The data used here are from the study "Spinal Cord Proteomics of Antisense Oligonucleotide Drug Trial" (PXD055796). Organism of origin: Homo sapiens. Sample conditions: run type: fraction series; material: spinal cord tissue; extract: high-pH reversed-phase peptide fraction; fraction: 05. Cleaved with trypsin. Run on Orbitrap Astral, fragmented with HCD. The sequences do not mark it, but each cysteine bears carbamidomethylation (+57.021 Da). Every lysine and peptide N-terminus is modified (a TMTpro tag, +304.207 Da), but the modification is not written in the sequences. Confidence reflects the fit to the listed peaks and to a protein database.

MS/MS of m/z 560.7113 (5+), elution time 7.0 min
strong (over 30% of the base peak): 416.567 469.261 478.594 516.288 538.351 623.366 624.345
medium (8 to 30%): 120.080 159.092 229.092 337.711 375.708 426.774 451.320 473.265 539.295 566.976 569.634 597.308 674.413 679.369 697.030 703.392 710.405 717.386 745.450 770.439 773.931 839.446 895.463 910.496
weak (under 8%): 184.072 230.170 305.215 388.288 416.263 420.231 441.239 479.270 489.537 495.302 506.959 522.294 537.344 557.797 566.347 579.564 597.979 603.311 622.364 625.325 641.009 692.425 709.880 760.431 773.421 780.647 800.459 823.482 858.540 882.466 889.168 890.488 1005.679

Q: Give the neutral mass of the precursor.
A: Computed: 2798.520 Da. Method: (m/z − 1.00728) × 5.

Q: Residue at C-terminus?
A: Lysine (K).

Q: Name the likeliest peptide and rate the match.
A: KDHEEWICTINNISK
Confidence: secure, 99%
Also possible: none in contention

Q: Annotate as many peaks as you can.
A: imm(W) = 159.092, NN internal = 229.092, intact tag = 305.215, b5^3 = 416.567, b2^2 = 426.774, y1 = 451.320, b6^3 = 478.594, b3^2 = 495.302, b7^3 = 516.288, y2 = 538.351, b8^3 = 569.634, b9^3 = 603.311, b5^2 = 624.345, b10^3 = 641.009, b6^2 = 717.386, b7^2 = 773.931, b9-H2O^2 = 895.463